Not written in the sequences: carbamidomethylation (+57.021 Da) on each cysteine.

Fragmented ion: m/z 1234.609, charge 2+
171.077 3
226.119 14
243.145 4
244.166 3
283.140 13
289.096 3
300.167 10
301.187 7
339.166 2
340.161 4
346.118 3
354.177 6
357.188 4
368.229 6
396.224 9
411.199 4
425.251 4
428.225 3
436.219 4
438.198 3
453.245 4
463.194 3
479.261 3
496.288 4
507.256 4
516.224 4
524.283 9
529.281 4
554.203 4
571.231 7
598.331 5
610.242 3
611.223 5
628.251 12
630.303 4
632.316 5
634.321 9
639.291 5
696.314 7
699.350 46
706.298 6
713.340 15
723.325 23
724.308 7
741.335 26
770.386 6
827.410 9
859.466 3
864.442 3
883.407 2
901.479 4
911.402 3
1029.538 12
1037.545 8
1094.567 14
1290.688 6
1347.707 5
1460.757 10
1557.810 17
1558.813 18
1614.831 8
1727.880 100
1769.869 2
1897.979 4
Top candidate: GCAGPQGIP(ox)GPP(ox)GPVGPLGAP(ox)GPMGPK
Match confidence: 75%
Annotation:
* 1727.880 = y19+
* 699.350 = y7+
* 741.335 = b8+
* 723.325 = b8-H2O+
* 1558.813 = y17+ 13C
* 1557.810 = y17+
* 713.340 = a8+
* 1094.567 = y12+
* 226.119 = internal PQ
* 283.140 = internal GPQ
* 628.251 = b7+
* 1460.757 = y16+
* 827.410 = y9+
* 396.224 = internal PQGI
* 1037.545 = y11+
* 1614.831 = y18+
* 301.187 = y3+
* 724.308 = b8-NH3+
* 571.231 = b6+
* 354.177 = internal AGPQ
* 1290.688 = y14+
* 770.386 = y8+
* 611.223 = b7-NH3+
* 1347.707 = y15+
* 529.281 = y5+
* 340.161 = internal GPQG
* 1897.979 = y21+
* 554.203 = b6-NH3+
* 610.242 = b7-H2O+
* 244.166 = y2+
* 864.442 = y19++
* 346.118 = b4+
* 911.402 = b10+
* 438.198 = internal P(ox)GPP(ox)G
* 171.077 = internal P(ox)G
* 289.096 = b3+
* 339.166 = internal AP(ox)GP
* 883.407 = a10+
* 1769.869 = b20+

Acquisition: Peptides were produced with trypsin as the protease. Spectrometer: Q Exactive.